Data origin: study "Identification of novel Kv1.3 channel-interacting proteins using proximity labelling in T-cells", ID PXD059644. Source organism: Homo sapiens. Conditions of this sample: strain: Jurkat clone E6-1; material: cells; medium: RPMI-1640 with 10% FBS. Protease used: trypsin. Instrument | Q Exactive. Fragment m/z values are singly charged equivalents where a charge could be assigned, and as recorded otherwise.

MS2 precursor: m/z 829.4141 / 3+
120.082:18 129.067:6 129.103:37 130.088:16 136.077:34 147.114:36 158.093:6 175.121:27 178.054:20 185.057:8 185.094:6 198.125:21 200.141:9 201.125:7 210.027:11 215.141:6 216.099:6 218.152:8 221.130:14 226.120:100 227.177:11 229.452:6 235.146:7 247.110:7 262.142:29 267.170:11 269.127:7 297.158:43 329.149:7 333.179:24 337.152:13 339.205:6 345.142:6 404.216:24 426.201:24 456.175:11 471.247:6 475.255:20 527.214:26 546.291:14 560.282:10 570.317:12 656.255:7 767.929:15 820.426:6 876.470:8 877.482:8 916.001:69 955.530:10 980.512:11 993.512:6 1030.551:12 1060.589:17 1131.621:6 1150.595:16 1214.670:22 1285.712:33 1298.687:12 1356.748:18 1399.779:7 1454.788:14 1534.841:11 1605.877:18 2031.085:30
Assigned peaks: 147.114 is y1+ | 262.142 is y2+ | 333.179 is y3+ | 404.216 is y4+ | 475.255 is y5+ | 546.291 is y6+ | 955.530 is y11+ | 1534.841 is y17+ | 767.929 is y17++ | 1605.877 is y18+ | 916.001 is y20++ | 980.512 is y21++ | 2031.085 is y22+ | 456.175 is b4+ | 527.214 is b5+ | 656.255 is b6+ | 129.103 is y1-H2O+ | 130.088 is y1-NH3+ | 226.120 is APG internal | 297.158 is PQA internal | 329.149 is QAE internal | 339.205 is APGL internal | 426.201 is PQAE internal
Best candidate: DDPQAEPQAPGRPTAPGLAAAAAADK
Certainty: fairly confident, 90%
Chemical formula: C105H168N32O38 | Calculated monoisotopic mass: 2485.2197 Da | Error: +0.3 ppm | Share of listed intensity explained: 55% | Bonds covered: 12 of 25 | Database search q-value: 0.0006 | From protein: Protein FAM8A1 (FAM8A1, Q9UBU6) | Position in protein: 41-66 | Species: Homo sapiens